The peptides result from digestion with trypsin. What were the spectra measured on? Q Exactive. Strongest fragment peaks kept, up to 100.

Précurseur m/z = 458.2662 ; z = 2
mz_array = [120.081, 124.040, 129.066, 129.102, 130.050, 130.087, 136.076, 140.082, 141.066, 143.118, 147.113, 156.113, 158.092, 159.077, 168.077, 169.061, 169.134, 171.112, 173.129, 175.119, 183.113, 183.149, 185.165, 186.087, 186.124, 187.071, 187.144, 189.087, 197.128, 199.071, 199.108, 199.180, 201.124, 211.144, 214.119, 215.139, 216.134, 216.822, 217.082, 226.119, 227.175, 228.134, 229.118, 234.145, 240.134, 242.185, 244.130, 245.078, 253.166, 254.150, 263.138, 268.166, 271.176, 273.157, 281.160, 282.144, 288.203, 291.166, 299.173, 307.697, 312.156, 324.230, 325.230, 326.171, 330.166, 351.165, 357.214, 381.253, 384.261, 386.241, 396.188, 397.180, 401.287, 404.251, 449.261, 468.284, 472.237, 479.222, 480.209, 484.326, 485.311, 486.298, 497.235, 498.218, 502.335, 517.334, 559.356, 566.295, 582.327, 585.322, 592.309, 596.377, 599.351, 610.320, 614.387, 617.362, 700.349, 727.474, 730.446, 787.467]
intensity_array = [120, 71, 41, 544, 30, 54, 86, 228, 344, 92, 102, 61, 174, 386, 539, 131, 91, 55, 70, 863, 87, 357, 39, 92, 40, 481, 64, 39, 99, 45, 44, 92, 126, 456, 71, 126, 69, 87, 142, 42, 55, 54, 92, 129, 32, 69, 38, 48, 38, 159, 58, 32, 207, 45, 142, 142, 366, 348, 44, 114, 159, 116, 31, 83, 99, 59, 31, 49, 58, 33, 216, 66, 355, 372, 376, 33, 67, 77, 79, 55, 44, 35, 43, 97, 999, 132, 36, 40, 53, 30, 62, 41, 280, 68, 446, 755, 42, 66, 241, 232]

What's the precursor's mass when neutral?
914.518 Da, which is the difference m/z − 1.00728 multiplied by 2.

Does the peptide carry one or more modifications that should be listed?
Nope.

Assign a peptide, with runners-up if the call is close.
QGLDTLIR, 99%

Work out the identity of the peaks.
175.12 = y1, 288.20 = y2, 401.29 = y3, 502.34 = y4, 617.36 = y5, 730.45 = y6, 787.47 = y7, 186.09 = b2, 299.17 = b3, 384.26 = y3-NH3, 484.33 = y4-H2O, 485.31 = y4-NH3, 599.35 = y5-H2O, 357.21 = y6-NH3++, 168.08 = b2-H2O, 169.06 = b2-NH3, 281.16 = b3-H2O, 282.14 = b3-NH3, 396.19 = b4-H2O, 497.24 = b5-H2O, 498.22 = b5-NH3, 610.32 = b6-H2O, 158.09 = a2, 271.18 = a3, 449.26 = prec-H2O++, 143.12 = int GL-CO, 171.11 = int GL, 187.14 = int TL-CO, 189.09 = int DT-CO, 197.13 = int TL-H2O, 199.07 = int DT-H2O, 199.18 = int LI-CO, 201.12 = int LD-CO, 215.14 = int TL, 217.08 = int DT, 227.18 = int LI, 229.12 = int LD, 312.16 = int LDT-H2O, 330.17 = int LDT

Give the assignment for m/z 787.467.
The annotation at m/z 787.467 is y7, which stands for the last 7 residues (GLDTLIR), charge 1+.

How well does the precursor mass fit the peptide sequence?
The error is -0.7 ppm, given a calculated m/z of 458.2665.

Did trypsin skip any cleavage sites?
It has none.

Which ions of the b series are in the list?
b2 and b3.